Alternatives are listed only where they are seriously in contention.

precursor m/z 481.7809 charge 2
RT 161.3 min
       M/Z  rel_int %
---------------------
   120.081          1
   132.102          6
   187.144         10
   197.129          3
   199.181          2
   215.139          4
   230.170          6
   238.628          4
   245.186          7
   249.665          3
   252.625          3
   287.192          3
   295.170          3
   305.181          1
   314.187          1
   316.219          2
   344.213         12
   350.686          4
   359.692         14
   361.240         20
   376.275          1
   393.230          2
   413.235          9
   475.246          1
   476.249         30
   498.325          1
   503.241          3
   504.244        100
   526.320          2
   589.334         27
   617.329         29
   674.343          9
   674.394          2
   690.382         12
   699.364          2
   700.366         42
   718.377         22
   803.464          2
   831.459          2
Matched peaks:
  132.102 y1
  187.144 IT-CO internal
  197.129 IT-H2O internal
  215.139 IT internal
  230.170 tag ion
  245.186 y2
  287.192 b1
  316.219 a2
  344.213 b2
  476.249 a3
  504.244 b3
  589.334 a4
  617.329 b4
  690.382 a5
  700.366 b5-H2O
  718.377 b5
  803.464 a6
  831.459 b6
Call: [TMT6plex]-GGC[Carbamidomethyl]ITLI (confidence 0.99)
Modified residues: a TMT 6/10/11-plex tag on the N-terminus and carbamidomethylation on C3 | Molecular formula: C39[13C]4H76N9[15N]O12S | Calculated monoisotopic mass: 961.5469 Da | Cleavages seen: 6 of 6 | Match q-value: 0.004 | Source protein: Polymeric immunoglobulin receptor (PIGR, P01833) | Measured neutral mass: 961.547 Da | Termini: one end was not made by the enzyme | Order not shown by the fragments: none

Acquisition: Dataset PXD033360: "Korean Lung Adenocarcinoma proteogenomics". Source species: Homo sapiens. The sample: material: lung tissue; clinical group: never-smoker lung adenocarcinoma without EGFR or ALK alteration; extract: tryptic peptides, high-pH reversed-phase fraction, global proteome; fraction: 24. The proteins had been digested by trypsin. Setup: Q Exactive, HCD.